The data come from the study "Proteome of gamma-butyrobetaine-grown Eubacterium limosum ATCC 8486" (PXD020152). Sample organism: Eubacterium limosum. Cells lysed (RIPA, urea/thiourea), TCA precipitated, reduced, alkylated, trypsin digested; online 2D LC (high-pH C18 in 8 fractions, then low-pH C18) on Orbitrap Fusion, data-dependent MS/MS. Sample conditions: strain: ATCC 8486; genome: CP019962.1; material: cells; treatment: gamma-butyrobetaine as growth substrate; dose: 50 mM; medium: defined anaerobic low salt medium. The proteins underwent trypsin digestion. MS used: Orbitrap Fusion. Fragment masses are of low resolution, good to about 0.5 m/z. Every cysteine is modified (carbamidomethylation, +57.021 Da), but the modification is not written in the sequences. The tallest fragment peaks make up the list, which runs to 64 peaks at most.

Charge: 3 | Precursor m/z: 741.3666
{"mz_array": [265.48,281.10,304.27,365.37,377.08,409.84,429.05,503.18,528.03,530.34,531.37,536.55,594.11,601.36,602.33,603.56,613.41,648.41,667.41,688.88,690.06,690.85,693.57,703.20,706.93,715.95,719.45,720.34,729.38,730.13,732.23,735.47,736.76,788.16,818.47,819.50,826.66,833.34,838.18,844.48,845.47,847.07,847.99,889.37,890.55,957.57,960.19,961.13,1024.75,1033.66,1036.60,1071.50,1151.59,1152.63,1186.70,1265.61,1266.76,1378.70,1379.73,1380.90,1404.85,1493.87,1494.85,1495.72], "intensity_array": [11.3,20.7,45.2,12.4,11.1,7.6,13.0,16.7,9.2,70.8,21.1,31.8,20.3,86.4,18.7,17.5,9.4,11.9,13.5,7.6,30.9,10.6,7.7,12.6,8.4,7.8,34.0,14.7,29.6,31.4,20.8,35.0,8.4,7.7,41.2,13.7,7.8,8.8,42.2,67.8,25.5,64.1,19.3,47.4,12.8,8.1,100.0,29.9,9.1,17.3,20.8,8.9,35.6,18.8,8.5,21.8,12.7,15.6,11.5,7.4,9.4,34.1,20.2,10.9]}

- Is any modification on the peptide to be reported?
  None.

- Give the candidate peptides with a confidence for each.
  1) RFGTGEAVAFDNIDKAPEER (0.99)

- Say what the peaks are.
  530.34 is y4 | 601.36 is y5 | 729.38 is y6 | 365.37 is y6++ | 844.48 is y7 | 957.57 is y8 | 1071.50 is y9 | 536.55 is y9++ | 1186.70 is y10 | 594.11 is y10++ | 667.41 is y11++ | 1404.85 is y12 | 703.20 is y12++ | 788.16 is y14++ | 1033.66 is y19++ | 648.41 is b6 | 719.45 is b7 | 818.47 is b8 | 409.84 is b8++ | 889.37 is b9 | 1036.60 is b10 | 1151.59 is b11 | 1265.61 is b12 | 1378.70 is b13 | 690.06 is b13++ | 1493.87 is b14 | 847.07 is b16++ | 826.66 is y7-H2O | 838.18 is b16-H2O++ | 304.27 is y2 or b2 | 960.19 is y18++ or b18++ | 1024.75 is b19++ or y19-H2O++ | 735.47 is parent-H2O+++ | 531.37 is y4 isotope | 602.33 is y5 isotope | 720.34 is b7 isotope | 819.50 is b8 isotope | 845.47 is y7 isotope | 890.55 is b9 isotope | 1152.63 is b11 isotope | 1266.76 is b12 isotope | 1379.73 is b13 isotope | 1494.85 is b14 isotope

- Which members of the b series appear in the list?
  b6, b7, b8, b9, b10, b11, b12, b13, b14 and b16.

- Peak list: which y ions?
  y4, y5, y6, y7, y8, y9, y10, y11, y12, y14 and y19.

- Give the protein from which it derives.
  Elongation factor Tu (tuf, A0AAC9QSY0), residues 39 to 58; the same sequence is also encoded elsewhere (other genes: 1).

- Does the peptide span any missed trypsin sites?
  The sequence shows 2: after R1 and K15.